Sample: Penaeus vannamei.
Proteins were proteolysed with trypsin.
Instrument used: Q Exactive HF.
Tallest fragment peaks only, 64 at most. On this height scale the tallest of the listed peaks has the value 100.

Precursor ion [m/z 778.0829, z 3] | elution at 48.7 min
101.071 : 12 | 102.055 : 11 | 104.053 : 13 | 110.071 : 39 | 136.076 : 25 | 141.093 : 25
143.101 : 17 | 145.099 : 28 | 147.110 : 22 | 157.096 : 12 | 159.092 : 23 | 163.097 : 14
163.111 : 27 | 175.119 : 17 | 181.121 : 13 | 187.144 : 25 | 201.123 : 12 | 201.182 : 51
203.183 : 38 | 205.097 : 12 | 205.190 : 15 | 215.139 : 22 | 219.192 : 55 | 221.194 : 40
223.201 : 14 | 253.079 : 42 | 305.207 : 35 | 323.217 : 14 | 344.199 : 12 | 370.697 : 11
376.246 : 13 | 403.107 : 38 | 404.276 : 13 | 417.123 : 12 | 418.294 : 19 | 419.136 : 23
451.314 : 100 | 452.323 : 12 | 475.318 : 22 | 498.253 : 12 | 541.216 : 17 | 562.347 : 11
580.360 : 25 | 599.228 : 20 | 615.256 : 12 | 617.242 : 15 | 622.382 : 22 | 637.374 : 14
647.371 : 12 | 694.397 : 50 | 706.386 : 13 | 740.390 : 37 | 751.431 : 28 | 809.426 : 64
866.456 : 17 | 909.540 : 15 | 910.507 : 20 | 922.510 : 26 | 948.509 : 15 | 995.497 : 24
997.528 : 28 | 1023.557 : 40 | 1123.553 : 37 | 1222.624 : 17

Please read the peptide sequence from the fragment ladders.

Precursor record: m/z 778.0829 | charge 3+ | neutral mass 2331.227 Da.

y ladder, starting at 19.018 for water plus a proton, read from the C-terminus:
y1 451.314: +432.296 = K(+304.21)
y2 580.360: +129.046 = E
y3 740.390: +160.030 = C(+57.02)
y 997.528: +257.138 = perhaps R + T (order unknown)
Interval from the last y ion to the full peptide (MH+): 1334.71 = an unassigned stretch

From the N-terminus, the b series, with one proton (1.007) as its origin:
b2 475.318: +474.311 = perhaps A + V, or G + L/I, after taking off the terminal +304.21 (order unknown)
b3 622.382: +147.064 = F
b4 751.431: +129.049 = E
b5 866.456: +115.025 = a mass that would fit D
b6 995.497: +129.041 = E
b7 1123.553: +128.056 = Q
b8 1222.624: +99.071 = V

The complement of y 997.528 lies 113.09 from b 1222.624: L/I

Together the steps give (474.311 Da)FE(115.025 Da)EQVL(257.138 Da)C(cam)EK(itraq8), with each open stretch written as its mass. L is written for L/I.

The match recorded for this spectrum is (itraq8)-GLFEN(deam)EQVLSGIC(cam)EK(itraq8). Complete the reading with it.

(itraq8)-GL accounts for the 474.311 gap (calc. 474.311).
N(deam) accounts for the 115.025 gap (calc. 115.027).
SGI accounts for the 257.138 gap (calc. 257.138).
The peptide's calculated mass is 2331.224 Da.

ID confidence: firm
Fragment assignments:
mz,ion
451.314,y1
1123.553,b7
740.390,y3
997.528,y6
751.431,b4
580.360,y2
995.497,b6
475.318,b2
622.382,b3
1222.624,b8
866.456,b5
101.071,Imm-Q
102.055,Imm-E
370.697,y3^2+
562.347,y2-18